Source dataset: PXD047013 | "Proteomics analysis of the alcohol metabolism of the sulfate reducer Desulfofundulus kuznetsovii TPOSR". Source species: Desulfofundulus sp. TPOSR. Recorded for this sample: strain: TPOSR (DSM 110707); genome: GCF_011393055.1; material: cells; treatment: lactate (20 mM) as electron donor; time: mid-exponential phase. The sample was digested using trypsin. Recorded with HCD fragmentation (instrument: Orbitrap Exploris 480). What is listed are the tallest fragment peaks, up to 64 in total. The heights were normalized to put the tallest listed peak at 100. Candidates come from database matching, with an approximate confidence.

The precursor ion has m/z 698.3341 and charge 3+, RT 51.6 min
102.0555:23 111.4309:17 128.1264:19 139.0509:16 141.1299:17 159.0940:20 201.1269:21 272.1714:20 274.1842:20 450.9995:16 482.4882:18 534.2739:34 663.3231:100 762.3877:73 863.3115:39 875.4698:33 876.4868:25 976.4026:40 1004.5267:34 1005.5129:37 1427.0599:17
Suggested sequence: ADM[Oxidation]VDDAELLELVEMEVR
Assignment confidence: 90%
Calculated monoisotopic mass: 2091.9704 Da
Explained intensity: 62%
Source protein: Elongation factor Tu (tuf, A0A1M6M036)
Order taken from the database: A1-E8, M15-E16, V17-R18
Peaks accounted for:
102.0555 23 imm(E)
111.4309 17 ?
128.1264 19 ?
139.0509 16 ?
141.1299 17 ?
159.0940 20 ?
201.1269 21 ?
272.1714 20 ?
274.1842 20 y2+
450.9995 16 ?
482.4882 18 ?
534.2739 34 y4+
663.3231 100 y5+
762.3877 73 y6+
863.3115 39 b8+
875.4698 33 y7+
876.4868 25 ?
976.4026 40 b9+
1004.5267 34 y8+
1005.5129 37 ?
1427.0599 17 ?